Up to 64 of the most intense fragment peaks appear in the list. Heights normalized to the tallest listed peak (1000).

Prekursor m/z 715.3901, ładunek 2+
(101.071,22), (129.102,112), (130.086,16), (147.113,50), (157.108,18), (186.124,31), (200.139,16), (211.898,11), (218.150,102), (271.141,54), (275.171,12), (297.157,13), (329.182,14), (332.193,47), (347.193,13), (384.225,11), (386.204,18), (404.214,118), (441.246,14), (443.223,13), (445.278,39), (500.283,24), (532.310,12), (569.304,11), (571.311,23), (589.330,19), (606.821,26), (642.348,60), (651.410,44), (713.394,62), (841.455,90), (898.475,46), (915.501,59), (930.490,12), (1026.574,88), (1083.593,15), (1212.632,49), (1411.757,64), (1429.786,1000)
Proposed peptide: RLTEAAAQGKGEAK
Confidence in the match: 0.99
Alternatives: none close
Mods: none | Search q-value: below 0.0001 | Taxon: Bacillus subtilis | Precursor neutral mass: 1428.766 Da
Peak assignments: y1 = 147.11, y2 = 218.15, y3 = 347.19, y4 = 404.21, y5 = 532.31, y6 = 589.33, y10 = 930.49, b4 = 500.28, b7 = 713.39, b8 = 841.46, b9 = 898.48, b10 = 1026.57, b11 = 1083.59, b12 = 1212.63, b12(2+) = 606.82, y1-H2O = 129.10, y1-NH3 = 130.09, y2-H2O = 200.14, y3-H2O = 329.18, y4-H2O = 386.20, internal AAQ = 271.14, Q immonium = 101.07

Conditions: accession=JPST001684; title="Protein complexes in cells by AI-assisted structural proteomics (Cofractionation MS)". The sample was taken from Bacillus subtilis subsp. subtilis str. 168. Sample details: strain: 168. Digestion was done with trypsin. Mass spectrometer: Q Exactive.